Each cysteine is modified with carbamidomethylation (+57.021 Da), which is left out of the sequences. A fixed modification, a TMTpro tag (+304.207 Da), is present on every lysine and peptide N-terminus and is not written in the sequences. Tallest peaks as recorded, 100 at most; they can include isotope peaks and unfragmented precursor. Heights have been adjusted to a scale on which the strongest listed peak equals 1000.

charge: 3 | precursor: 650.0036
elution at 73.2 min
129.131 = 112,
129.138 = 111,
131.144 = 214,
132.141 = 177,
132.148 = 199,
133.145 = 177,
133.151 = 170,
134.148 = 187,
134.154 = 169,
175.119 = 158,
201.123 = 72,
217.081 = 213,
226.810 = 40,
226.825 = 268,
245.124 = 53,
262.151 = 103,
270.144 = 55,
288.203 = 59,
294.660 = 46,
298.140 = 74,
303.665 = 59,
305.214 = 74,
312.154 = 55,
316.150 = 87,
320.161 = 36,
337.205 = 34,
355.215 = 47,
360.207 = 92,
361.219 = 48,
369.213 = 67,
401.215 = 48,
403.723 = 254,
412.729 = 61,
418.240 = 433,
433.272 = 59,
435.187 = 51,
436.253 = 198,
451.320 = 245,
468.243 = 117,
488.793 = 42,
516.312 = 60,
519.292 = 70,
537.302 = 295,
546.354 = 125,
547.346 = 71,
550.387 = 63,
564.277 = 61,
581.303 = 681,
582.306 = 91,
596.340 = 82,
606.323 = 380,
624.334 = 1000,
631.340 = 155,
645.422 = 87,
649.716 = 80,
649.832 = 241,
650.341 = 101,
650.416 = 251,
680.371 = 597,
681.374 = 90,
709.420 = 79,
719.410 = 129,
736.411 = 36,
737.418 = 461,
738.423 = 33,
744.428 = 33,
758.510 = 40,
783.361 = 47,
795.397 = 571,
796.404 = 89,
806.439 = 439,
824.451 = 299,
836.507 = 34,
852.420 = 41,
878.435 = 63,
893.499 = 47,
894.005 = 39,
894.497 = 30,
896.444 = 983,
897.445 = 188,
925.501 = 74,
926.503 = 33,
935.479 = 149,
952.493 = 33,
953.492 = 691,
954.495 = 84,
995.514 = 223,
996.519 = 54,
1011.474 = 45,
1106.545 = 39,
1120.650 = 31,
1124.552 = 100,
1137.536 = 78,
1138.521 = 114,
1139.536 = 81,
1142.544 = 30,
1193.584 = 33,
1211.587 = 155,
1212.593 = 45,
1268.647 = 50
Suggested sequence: MTSISEVTDVYGVSR 99%
Modifications: only the fixed ones | Formula: C77[13C]7H139N19[15N]2O29S | Calculated mass: 1946.9944 Da | Precursor error: -2.8 ppm | Bonds covered: 14 of 14 | Observed mass: 1946.989 Da | Order not shown by the fragments: none
Assignments: 175.119 -> y1 | 262.151 -> y2 | 361.219 -> y3 | 418.240 -> y4 | 581.303 -> y5 | 680.371 -> y6 | 795.397 -> y7 | 896.444 -> y8 | 995.514 -> y9 | 1124.552 -> y10 | 1211.587 -> y11 | 436.253 -> b1 | 537.302 -> b2 | 624.334 -> b3 | 737.418 -> b4 | 824.451 -> b5 | 953.492 -> b6 | 245.124 -> y2-NH3 | 401.215 -> y4-NH3 | 564.277 -> y5-NH3 | 878.435 -> y8-H2O | 1106.545 -> y10-H2O | 1193.584 -> y11-H2O | 519.292 -> b2-H2O | 606.323 -> b3-H2O | 719.410 -> b4-H2O | 806.439 -> b5-H2O | 935.479 -> b6-H2O | 596.340 -> a3 | 709.420 -> a4 | 925.501 -> a6 | 201.123 -> internal SI | 217.081 -> internal SE | 298.140 -> internal SEV-H2O | 316.150 -> internal SEV | 320.161 -> internal VYG | 435.187 -> internal DVYG | 305.214 -> whole tag | 129.131 -> reporter ion | 129.138 -> reporter ion | 131.144 -> reporter ion | 132.141 -> reporter ion | 132.148 -> reporter ion | 133.145 -> reporter ion | 133.151 -> reporter ion | 134.148 -> reporter ion | 134.154 -> reporter ion | 582.306 -> y5 isotope | 681.374 -> y6 isotope | 738.423 -> b4 isotope | 796.404 -> y7 isotope | 897.445 -> y8 isotope | 926.503 -> a6 isotope | 954.495 -> b6 isotope | 996.519 -> y9 isotope | 1212.593 -> y11 isotope

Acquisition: Digestion enzyme: trypsin. Instrument of acquisition: Orbitrap Fusion Lumos.